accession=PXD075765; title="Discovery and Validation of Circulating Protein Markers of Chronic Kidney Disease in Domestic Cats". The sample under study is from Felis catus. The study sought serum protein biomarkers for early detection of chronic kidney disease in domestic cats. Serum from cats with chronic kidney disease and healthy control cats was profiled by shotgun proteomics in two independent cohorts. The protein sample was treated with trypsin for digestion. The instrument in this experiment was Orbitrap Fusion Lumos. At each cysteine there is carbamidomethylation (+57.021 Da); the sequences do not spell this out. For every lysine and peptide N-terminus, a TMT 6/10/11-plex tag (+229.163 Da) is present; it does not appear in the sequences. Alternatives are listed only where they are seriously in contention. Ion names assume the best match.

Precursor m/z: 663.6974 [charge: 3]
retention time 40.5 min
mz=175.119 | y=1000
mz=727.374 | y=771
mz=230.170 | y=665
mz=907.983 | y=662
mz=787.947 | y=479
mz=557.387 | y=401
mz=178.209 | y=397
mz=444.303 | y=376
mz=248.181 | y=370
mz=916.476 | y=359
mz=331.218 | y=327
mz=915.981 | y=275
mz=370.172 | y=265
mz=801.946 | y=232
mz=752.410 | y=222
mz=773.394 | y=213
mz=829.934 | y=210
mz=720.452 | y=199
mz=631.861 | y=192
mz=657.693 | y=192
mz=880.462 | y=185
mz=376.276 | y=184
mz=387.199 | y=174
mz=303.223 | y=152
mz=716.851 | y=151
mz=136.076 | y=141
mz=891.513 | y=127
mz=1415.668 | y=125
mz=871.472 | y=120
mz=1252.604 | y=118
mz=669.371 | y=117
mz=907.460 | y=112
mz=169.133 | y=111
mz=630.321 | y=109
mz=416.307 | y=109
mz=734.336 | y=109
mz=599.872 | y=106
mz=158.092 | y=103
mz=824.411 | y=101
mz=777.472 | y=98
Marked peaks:
- 175.119: y(1)
- 727.374: y(7)
- 230.170: tag ion
- 907.983: b(15)^2+
- 557.387: b(3)
- 444.303: b(2)
- 331.218: b(1)
- 370.172: y(3)-NH3
- 801.946: b(13)^2+
- 752.410: b(12)^2+
- 773.394: y(14)^2+
- 829.934: y(15)^2+
- 720.452: b(4)
- 631.861: b(9)^2+
- 657.693: parent-H2O^3+
- 387.199: y(3)
- 303.223: a(1)
- 716.851: y(13)^2+
- 136.076: immonium Y
- 1415.668: y(13)-NH3
- 1252.604: y(12)-NH3
- 630.321: y(6)
- 416.307: a(2)
- 158.092: y(1)-NH3
Plausible peptides: {"TIIYSNANRPSGVPDR": 0.99}
Precursor error: +3.1 ppm; Backbone bonds with an ion: 9 of 15; From protein: Ig lambda variable (A0A291NH85); Taxon: Felis catus; Measured neutral mass: 1988.070 Da